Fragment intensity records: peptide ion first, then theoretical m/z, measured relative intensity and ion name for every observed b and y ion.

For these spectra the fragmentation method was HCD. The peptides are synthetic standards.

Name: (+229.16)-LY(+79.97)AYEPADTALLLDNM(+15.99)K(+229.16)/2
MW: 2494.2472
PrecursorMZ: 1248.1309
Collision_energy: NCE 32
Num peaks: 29
343.254 31 b1
376.276 25 y1
523.311 7 y2
586.284 25 b2
637.354 39 y3
657.321 28 b3
752.381 15 y4
820.384 35 b4
865.465 13 y5
949.427 100 b5
978.549 11 y6
1046.480 3 b6
1091.633 5 y7
1117.517 8 b7
1162.670 4 y8
1232.544 30 b8
1263.718 13 y9
1333.591 2 b9
1378.745 3 y10
1404.629 3 b10
1449.782 1 y11
1517.713 8 b11
1546.835 21 y12
1630.797 7 b12
1675.877 3 y13
1743.881 3 b13
1838.941 1 y14
1858.908 7 b14
1972.951 1 b15

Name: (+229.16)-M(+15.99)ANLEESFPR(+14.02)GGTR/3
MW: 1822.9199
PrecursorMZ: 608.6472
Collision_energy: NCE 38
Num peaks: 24
175.119 52 y1
276.167 3 y2
329.193 14 y6 2+
333.188 5 y3
377.206 9 b1
390.210 43 y4
402.727 11 y7 2+
446.243 100 y8 2+
448.243 6 b2
510.765 56 y9 2+
562.286 30 b3
575.286 9 y10 2+
631.828 11 y11 2+
657.379 4 y6
675.370 20 b4
688.849 20 y12 2+
724.368 75 y13 2+
774.888 3 b12 2+
804.412 19 b5
825.411 5 b13 2+
891.480 4 y8
933.455 6 b6
1020.487 6 b7
1149.565 3 y10

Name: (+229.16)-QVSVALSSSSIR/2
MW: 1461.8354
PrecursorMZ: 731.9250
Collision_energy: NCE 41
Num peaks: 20
175.119 67 y1
288.203 10 y2
358.229 100 b1
375.235 7 y3
457.297 29 b2
462.267 6 y4
544.329 41 b3
549.299 7 y5
636.331 10 y6
643.398 41 b4
714.435 69 b5
749.415 9 y7
820.452 18 y8
827.519 20 b6
914.551 8 b7
919.521 11 y9
1001.583 2 b8
1006.553 31 y10
1088.615 4 b9
1105.621 27 y11

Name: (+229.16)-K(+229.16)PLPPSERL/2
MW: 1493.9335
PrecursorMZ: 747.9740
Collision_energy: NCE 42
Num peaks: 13
288.203 29 y2
417.246 5 y3
447.812 8 b4 2+
504.278 2 y4
539.855 6 b6 2+
587.428 100 b1
601.330 7 y5
604.376 6 b7 2+
684.481 11 b2
698.383 49 y6
797.565 41 b3
811.467 4 y7
908.520 88 y8

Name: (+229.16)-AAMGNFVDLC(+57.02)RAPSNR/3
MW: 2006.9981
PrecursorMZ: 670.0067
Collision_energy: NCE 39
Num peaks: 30
175.119 43 y1
237.127 2 y4 2+
289.162 2 y2
301.207 20 b1
350.696 4 y6 2+
372.244 22 b2
376.194 4 y3
430.711 4 y7 2+
473.247 29 y4
487.253 100 y8 2+
503.285 21 b3
544.284 24 y5
544.767 3 y9 2+
560.306 19 b4
594.301 2 y10 2+
667.835 3 y11 2+
674.349 65 b5
724.857 2 y12 2+
732.868 8 b11 2+
753.368 6 y13 2+
768.387 3 b12 2+
818.888 3 y14 2+
821.418 22 b6
854.406 8 y15 2+
860.416 2 y7
917.451 11 b15 2+
920.486 5 b7
973.500 3 y8
1035.513 19 b8
1148.597 2 b9

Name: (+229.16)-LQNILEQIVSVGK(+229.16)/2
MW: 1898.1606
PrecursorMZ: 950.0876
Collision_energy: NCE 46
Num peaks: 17
343.254 60 b1
376.276 15 y1
433.297 40 y2
471.313 65 b2
532.366 12 y3
585.356 100 b3
601.371 1 y9 2+
619.398 22 y4
698.440 48 b4
718.466 13 y5
811.524 24 b5
831.550 4 y6
940.567 27 b6
1068.625 20 b7
1088.651 2 y8
1181.709 4 b8
1280.778 1 b9

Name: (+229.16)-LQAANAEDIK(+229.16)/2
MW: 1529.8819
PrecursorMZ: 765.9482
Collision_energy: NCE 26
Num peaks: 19
343.254 33 b1
376.276 32 y1
471.313 29 b2
489.360 100 y2
542.350 19 b3
594.825 2 y9 2+
604.387 15 y3
613.387 18 b4
727.430 11 b5
733.429 45 y4
798.467 9 b6
804.466 12 y5
918.509 16 y6
927.510 13 b7
989.547 19 y7
1042.537 90 b8
1060.584 24 y8
1155.621 15 b9
1188.642 25 y9

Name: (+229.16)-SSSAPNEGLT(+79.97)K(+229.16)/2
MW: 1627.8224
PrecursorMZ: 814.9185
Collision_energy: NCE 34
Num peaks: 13
317.202 23 b1
376.276 100 y1
404.234 24 b2
491.266 47 b3
557.290 7 y2
562.303 100 b4
659.356 5 b5
727.395 7 y4
773.399 17 b6
902.442 34 b7
959.463 14 b8
1067.534 5 y7
1072.547 16 b9

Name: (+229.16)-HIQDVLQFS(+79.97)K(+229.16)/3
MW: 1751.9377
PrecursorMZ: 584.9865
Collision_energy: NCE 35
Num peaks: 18
304.690 13 b3 2+
345.675 3 y3 2+
362.203 100 b4 2+
367.229 14 b1
376.276 16 y1
409.704 2 y4 2+
411.737 22 b5 2+
466.246 1 y5 2+
468.279 4 b6 2+
480.313 13 b2
532.309 2 b7 2+
543.274 8 y2
608.372 6 b3
690.343 3 y3
723.399 30 b4
822.467 17 b5
935.551 9 b6
1063.610 2 b7

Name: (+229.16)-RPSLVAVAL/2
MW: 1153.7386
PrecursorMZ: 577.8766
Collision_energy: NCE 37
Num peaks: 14
132.102 12 y1
203.139 20 y2
302.207 1 y3
342.224 5 b4 2+
386.271 5 b1
391.758 25 b5 2+
427.276 100 b6 2+
476.811 68 b7 2+
512.329 33 b8 2+
683.440 3 b4
782.509 7 b5
853.546 27 b6
952.614 7 b7
1023.651 2 b8

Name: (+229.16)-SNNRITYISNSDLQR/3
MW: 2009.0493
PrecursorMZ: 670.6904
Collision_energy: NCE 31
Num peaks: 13
175.119 29 y1
351.198 18 b4 2+
416.262 47 y3
539.796 6 b7 2+
596.338 12 b8 2+
639.854 6 b9 2+
696.875 12 b10 2+
797.905 100 b12 2+
819.396 18 y7
854.447 12 b13 2+
918.476 12 b14 2+
932.480 12 y8
1196.591 6 y10

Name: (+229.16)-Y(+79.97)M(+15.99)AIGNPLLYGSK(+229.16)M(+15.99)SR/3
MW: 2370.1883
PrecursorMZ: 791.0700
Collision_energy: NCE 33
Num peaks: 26
175.119 30 y1
262.151 13 y2
409.186 5 y3
455.753 13 y6 2+
473.200 28 b1
537.284 23 y7 2+
593.826 19 y8 2+
620.235 14 b2
650.368 4 y9 2+
691.272 27 b3
698.895 66 y10 2+
755.916 14 y11 2+
784.427 48 y12 2+
804.356 39 b4
840.969 13 y13 2+
853.476 8 y5
861.378 13 b5
876.487 15 y14 2+
910.498 28 y6
950.005 7 y15 2+
975.421 100 b6
1073.561 32 y7
1185.558 8 b8
1186.645 23 y8
1298.642 7 b9
1396.782 6 y10

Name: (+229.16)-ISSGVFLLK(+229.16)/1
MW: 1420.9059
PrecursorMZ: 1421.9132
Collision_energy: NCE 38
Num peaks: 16
343.254 34 b1
376.276 57 y1
430.286 21 b2
489.360 35 y2
517.318 16 b3
574.340 61 b4
602.444 31 y3
673.408 82 b5
749.512 31 y4
820.477 100 b6
848.581 4 y5
905.602 18 y6
933.561 56 b7
992.634 6 y7
1046.645 17 b8
1079.666 16 y8